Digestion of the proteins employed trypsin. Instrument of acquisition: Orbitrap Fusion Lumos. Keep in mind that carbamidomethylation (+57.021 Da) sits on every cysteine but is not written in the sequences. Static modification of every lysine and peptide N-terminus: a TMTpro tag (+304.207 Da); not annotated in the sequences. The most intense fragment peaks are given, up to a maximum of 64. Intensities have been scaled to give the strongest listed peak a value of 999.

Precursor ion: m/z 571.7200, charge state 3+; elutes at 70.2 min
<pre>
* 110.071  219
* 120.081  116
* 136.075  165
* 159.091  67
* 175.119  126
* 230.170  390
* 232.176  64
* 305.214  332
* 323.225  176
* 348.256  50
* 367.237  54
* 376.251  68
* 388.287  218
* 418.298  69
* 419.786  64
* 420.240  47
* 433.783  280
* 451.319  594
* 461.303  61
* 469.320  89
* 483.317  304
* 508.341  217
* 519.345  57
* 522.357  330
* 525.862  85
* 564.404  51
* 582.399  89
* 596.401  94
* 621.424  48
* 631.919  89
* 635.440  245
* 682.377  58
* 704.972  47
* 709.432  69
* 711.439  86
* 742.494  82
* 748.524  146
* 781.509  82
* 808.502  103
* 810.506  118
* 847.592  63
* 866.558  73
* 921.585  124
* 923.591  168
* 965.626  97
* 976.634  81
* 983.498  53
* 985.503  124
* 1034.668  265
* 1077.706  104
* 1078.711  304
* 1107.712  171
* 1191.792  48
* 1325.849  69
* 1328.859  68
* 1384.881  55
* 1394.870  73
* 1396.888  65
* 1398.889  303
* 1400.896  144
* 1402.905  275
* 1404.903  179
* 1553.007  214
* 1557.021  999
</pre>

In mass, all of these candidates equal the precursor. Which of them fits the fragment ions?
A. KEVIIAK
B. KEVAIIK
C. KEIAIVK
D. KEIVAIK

Option A: KEVIIAK. A count of matched b and y ions gives 14 for A, 10 for B, 6 for C and 9 for D.

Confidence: confident, 99%
Explained peaks: 305.214 (tag ion) | 433.783 (b(2)++) | 451.319 (y(1)) | 483.317 (b(3)++) | 522.357 (y(2)) | 596.401 (b(5)++) | 631.919 (b(6)++) | 635.440 (y(3)) | 748.524 (y(4)) | 847.592 (y(5)) | 866.558 (b(2)) | 965.626 (b(3)) | 976.634 (y(6)) | 1078.711 (b(4)) | 1191.792 (b(5))